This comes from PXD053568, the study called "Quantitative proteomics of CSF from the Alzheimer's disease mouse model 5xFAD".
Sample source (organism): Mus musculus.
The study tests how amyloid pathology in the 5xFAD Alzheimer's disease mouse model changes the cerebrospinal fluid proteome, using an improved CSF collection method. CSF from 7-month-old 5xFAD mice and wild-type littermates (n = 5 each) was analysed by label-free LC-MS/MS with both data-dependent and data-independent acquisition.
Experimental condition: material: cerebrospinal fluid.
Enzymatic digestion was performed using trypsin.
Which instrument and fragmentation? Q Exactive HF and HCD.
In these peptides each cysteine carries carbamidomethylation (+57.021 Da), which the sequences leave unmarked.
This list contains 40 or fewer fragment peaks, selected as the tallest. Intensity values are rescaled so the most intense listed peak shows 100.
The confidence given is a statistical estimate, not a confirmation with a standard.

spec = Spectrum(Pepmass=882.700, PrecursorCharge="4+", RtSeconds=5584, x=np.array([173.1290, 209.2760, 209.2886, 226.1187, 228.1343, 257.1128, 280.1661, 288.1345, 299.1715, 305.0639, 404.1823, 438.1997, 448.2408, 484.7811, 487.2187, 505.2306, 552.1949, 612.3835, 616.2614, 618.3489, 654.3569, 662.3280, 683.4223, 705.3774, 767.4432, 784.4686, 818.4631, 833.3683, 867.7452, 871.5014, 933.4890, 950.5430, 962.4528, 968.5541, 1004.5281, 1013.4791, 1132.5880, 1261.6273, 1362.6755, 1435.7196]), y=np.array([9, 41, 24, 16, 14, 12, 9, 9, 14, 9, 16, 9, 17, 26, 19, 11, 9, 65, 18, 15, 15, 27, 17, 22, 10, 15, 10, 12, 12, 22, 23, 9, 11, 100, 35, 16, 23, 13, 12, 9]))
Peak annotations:
  612.3835 y5
  683.4223 y6
  784.4686 y7
  871.5014 y8
  968.5541 y9
  484.7811 y9²⁺
  228.1343 b2
  299.1715 b3
  654.3569 b6
  767.4432 b7
  1435.7196 b14
  950.5430 y9-H2O
  226.1187 PQ internal
  438.1997 PDPQ internal
Best hit: VQAINQLGSSPDPQPVTLYSGEDYPSTAPVIQR (0.90)
Elemental formula: C155H243N41O53
Matched intensity: 44%
Bond coverage: 10 of 32
Protein match: Neural cell adhesion molecule L1-like protein (Chl1, P70232)
Organism: Mus musculus
Residues the ladder does not order: V1-Q2, I4-Q6, G8-Q14, P15-Y24, P29-R33